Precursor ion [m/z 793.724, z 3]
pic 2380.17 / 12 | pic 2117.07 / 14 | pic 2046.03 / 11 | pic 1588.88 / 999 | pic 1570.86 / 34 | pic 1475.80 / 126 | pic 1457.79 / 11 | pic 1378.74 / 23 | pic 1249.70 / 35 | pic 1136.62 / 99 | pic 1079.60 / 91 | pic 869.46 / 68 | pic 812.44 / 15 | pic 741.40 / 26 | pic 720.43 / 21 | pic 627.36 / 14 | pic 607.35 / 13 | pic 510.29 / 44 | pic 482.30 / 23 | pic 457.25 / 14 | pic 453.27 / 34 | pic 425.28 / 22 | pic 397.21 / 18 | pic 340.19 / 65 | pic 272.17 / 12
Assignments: 2046.03: y_18, 2117.07: y_19 +A
Candidate: FDAGADDYLAKPFHTEELLAR
Confidence: 50%
Other possibilities: something else (50%)

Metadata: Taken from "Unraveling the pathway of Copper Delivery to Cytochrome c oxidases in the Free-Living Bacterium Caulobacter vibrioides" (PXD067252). Species: Caulobacter vibrioides NA1000. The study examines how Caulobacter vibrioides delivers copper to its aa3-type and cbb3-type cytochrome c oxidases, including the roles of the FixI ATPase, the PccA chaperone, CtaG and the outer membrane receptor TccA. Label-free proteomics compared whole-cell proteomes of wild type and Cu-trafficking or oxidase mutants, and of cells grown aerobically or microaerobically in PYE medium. The sample was digested using trypsin. The instrument used was timsTOF Pro.